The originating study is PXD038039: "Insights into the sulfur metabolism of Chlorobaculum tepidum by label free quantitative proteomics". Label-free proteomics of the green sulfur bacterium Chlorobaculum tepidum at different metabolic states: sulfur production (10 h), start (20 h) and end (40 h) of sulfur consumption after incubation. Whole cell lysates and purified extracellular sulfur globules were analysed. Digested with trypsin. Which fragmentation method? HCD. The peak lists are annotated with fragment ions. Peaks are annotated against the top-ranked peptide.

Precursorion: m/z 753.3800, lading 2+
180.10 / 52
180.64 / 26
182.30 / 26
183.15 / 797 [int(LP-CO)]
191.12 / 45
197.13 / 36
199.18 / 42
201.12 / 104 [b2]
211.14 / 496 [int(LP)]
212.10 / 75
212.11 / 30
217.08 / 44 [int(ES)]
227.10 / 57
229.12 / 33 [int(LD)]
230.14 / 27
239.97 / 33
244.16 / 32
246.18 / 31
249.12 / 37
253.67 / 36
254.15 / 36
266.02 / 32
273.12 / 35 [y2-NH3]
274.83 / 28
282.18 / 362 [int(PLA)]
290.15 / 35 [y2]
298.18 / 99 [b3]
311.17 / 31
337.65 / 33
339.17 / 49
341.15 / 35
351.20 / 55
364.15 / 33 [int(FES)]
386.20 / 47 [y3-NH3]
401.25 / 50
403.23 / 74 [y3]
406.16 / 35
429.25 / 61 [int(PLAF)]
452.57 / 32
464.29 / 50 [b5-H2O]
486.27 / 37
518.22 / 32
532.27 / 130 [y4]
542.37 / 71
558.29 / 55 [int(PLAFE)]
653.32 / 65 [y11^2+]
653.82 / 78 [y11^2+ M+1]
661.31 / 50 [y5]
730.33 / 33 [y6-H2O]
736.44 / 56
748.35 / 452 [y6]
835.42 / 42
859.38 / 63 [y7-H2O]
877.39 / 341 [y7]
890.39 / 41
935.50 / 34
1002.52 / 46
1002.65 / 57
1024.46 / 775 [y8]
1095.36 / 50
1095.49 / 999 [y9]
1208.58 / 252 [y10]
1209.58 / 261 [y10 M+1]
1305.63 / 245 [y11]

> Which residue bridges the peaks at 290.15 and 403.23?
Gap of 113.08 observed, consistent with residue mass 113.08 for leucine or isoleucine (L/I).

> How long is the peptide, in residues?
It contains 13 residues.

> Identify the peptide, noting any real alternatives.
SLPLAFESEELDR (0.99)

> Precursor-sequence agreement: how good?
m/z calculated: 753.3777. Resulting error: +3.0 ppm.